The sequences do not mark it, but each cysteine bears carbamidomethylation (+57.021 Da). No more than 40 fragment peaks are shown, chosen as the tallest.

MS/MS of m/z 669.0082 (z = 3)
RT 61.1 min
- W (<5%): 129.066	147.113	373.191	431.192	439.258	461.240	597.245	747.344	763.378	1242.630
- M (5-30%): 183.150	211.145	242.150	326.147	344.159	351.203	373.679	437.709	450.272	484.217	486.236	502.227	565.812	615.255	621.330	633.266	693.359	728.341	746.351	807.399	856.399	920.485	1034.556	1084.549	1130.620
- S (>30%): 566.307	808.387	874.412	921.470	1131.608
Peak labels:
129.07 b2
147.11 y1
183.15 int(PL-CO)
211.15 int(PL)
242.15 int(LQ)
326.15 b5-H2O
344.16 b5
351.20 y3
373.19 int(MLQ)
431.19 b6
439.26 int(PLLD)
450.27 y4
461.24 y8++
484.22 b7-H2O
502.23 b7
566.31 y10++
615.26 b8-H2O
621.33 y11-H2O++
633.27 b8
693.36 y6
728.34 b9-H2O
746.35 b9
808.39 y7
856.40 b10-H2O
874.41 b10
921.47 y8
1034.56 y9
1084.55 b12
1131.61 y10
1242.63 y11-NH3
ID: AGGSASAMLQPLLDN[+0.9840]QVGFK, 60%; AGGSASAMLQPLLDNQ[+0.9840]VGFK, 40%
These differ only in where the modification sits.
Protein's organism: Homo sapiens

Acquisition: Organism(s): Homo sapiens. Protein cleavage by trypsin. Fragmented by HCD.